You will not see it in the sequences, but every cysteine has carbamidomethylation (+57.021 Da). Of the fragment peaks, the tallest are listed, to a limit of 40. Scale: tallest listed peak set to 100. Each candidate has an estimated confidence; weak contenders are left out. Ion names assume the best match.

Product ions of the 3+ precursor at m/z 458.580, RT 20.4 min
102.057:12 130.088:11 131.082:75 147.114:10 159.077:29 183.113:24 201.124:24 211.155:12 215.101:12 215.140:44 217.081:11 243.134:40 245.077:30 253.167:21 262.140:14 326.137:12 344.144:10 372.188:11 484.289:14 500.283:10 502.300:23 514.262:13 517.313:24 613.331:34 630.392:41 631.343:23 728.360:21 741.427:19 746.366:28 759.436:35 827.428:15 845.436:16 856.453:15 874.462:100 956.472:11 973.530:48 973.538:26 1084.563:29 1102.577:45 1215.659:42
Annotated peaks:
147.11: y1 +K
262.14: y2 +D
517.31: y4 +RV
630.39: y5 +I
759.44: y6 +E
874.46: y7 +D
973.53: y8 +V
1102.58: y9 +E
1215.66: y10 +L
159.08: b2 +SA
130.09: y1-NH3
500.28: y4-NH3
741.43: y6-H2O
856.45: y7-H2O
1084.56: y9-H2O
131.08: a2
215.10: internal-VD
215.14: internal-LE-CO
217.08: internal-DE-CO
243.13: internal-LE
245.08: internal-DE
326.14: internal-EVD-H2O
344.14: internal-EVD
484.29: internal-IRVD
514.26: internal-DEIR
Proposed sequence: SALEVDEIRVDK 0.99
Modifications: none | Formula: C58H100N16O22 | Calculated mass: 1372.7198 Da | Intensity explained: 71% | Backbone bonds with an ion: 9 of 11 | Residues whose order the peaks leave open: S1-A2, R9-V10

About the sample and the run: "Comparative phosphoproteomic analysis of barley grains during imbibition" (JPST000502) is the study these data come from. Sample conditions: organism: Hordeum vulgare; strain: Golden Promise; material: embryo; extract: phosphopeptide enrichment (HAMMOC, titania). Cleavage enzyme: trypsin. Tandem mass spectra were obtained on TripleTOF 5600.